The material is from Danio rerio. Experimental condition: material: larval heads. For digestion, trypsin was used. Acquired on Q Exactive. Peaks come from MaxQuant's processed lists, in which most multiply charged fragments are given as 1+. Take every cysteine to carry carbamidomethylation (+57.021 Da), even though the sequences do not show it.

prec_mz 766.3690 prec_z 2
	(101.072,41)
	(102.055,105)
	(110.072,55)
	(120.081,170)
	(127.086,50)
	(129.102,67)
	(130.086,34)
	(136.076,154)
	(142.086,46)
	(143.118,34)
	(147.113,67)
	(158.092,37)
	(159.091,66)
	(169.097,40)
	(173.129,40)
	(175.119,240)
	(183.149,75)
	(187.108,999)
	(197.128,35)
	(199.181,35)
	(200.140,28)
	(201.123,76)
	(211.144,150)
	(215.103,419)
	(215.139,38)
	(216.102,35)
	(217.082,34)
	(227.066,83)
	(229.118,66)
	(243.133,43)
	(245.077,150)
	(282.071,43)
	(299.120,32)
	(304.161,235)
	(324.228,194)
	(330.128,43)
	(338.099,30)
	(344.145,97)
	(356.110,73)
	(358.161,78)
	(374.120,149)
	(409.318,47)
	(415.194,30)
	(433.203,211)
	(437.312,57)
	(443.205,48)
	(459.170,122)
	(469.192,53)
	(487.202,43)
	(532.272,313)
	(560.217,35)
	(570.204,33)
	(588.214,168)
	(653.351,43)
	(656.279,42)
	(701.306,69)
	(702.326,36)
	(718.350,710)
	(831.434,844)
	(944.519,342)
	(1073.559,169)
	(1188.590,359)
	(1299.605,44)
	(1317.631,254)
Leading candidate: DVEDEILWVEER 99%
Mods: none | Molecular formula: C67H102N16O25 | Explained intensity: 77% | Source protein: Spectrin beta chain (sptbn1, A0AB13A3L2) | Organism: Danio rerio | Measured neutral mass: 1530.723 Da | Residues whose order the peaks leave open: D1-V2
Ion assignments:
	(101.072,41) (none)
	(102.055,105) (imm E)
	(110.072,55) (none)
	(120.081,170) (none)
	(127.086,50) (none)
	(129.102,67) (none)
	(130.086,34) (none)
	(136.076,154) (none)
	(142.086,46) (none)
	(143.118,34) (none)
	(147.113,67) (none)
	(158.092,37) (y1-NH3)
	(159.091,66) (imm W)
	(169.097,40) (none)
	(173.129,40) (none)
	(175.119,240) (y1)
	(183.149,75) (none)
	(187.108,999) (a2)
	(197.128,35) (none)
	(199.181,35) (none)
	(200.140,28) (none)
	(201.123,76) (internal VE-CO)
	(211.144,150) (none)
	(215.103,419) (b2)
	(215.139,38) (internal EI-CO)
	(216.102,35) (none)
	(217.082,34) (internal ED-CO)
	(227.066,83) (internal ED-H2O)
	(229.118,66) (internal VE)
	(243.133,43) (internal EI)
	(245.077,150) (internal ED)
	(282.071,43) (none)
	(299.120,32) (none)
	(304.161,235) (y2)
	(324.228,194) (none)
	(330.128,43) (none)
	(338.099,30) (none)
	(344.145,97) (b3)
	(356.110,73) (internal EDE-H2O)
	(358.161,78) (internal DEI)
	(374.120,149) (internal EDE)
	(409.318,47) (none)
	(415.194,30) (y3-H2O)
	(433.203,211) (y3)
	(437.312,57) (none)
	(443.205,48) (none)
	(459.170,122) (b4)
	(469.192,53) (none)
	(487.202,43) (internal EDEI)
	(532.272,313) (y4)
	(560.217,35) (a5)
	(570.204,33) (b5-H2O)
	(588.214,168) (b5)
	(653.351,43) (none)
	(656.279,42) (none)
	(701.306,69) (none)
	(702.326,36) (none)
	(718.350,710) (y5)
	(831.434,844) (y6)
	(944.519,342) (y7)
	(1073.559,169) (y8)
	(1188.590,359) (y9)
	(1299.605,44) (none)
	(1317.631,254) (y10)